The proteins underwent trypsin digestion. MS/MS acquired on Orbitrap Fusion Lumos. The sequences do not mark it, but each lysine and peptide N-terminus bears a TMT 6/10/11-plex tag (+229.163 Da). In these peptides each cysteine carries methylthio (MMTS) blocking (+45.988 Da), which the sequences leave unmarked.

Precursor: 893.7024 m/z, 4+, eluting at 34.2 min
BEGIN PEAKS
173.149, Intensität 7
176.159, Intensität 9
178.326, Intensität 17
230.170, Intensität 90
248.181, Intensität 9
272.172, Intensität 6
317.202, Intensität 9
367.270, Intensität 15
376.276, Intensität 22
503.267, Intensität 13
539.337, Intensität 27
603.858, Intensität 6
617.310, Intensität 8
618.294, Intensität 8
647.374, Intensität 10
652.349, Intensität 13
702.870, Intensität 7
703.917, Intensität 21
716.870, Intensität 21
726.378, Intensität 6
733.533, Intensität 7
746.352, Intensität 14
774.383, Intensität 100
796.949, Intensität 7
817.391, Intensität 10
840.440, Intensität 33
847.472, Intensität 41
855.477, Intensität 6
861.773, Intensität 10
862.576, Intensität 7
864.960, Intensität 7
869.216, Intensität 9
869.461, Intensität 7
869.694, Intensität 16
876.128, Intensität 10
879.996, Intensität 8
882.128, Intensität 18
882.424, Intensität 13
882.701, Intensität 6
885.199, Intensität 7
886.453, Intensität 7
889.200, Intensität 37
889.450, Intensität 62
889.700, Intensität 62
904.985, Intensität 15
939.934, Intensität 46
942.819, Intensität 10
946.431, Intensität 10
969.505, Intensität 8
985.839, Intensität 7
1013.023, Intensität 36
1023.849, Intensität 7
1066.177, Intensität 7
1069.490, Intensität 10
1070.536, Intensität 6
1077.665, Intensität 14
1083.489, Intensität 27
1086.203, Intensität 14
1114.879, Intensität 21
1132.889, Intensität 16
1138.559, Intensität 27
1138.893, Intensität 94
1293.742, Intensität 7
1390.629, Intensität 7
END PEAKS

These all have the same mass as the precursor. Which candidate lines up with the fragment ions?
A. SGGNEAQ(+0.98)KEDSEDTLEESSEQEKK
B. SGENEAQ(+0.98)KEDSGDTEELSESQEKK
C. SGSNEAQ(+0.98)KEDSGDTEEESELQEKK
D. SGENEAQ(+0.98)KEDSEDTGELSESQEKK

The answer is SGENEAQ(+0.98)KEDSEDTGELSESQEKK, option D. Matching the b and y ions to the spectrum gives 9 for A, 28 for B, 6 for C and 33 for D.

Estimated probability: 99%
Fragment annotation:
230.170 cleaved tag
317.202 b1
367.270 y2(2+)
376.276 y1
503.267 b3
539.337 y5(2+)
603.858 y6(2+)
617.310 b4
647.374 y7(2+)
652.349 b8(2+)
703.917 y8(2+)
716.870 b9(2+)
733.533 y2
746.352 b5
774.383 b10(2+)
796.949 y10(2+)
817.391 b6
847.472 y11(2+)
862.576 y3
876.128 y17(3+)
882.424 b12(2+)
889.200 precursor-18(4+)
889.450 precursor-17(4+)
889.700 precursor-17(4+) isotope
904.985 y12(2+)
939.934 b13(2+)
942.819 y19(3+)
946.431 b7
969.505 y13(2+)
985.839 y20(3+)
1013.023 y14(2+)
1023.849 y21(3+)
1066.177 b23(3+)
1070.536 y15(2+)
1077.665 y5
1083.489 b16(2+)
1293.742 y7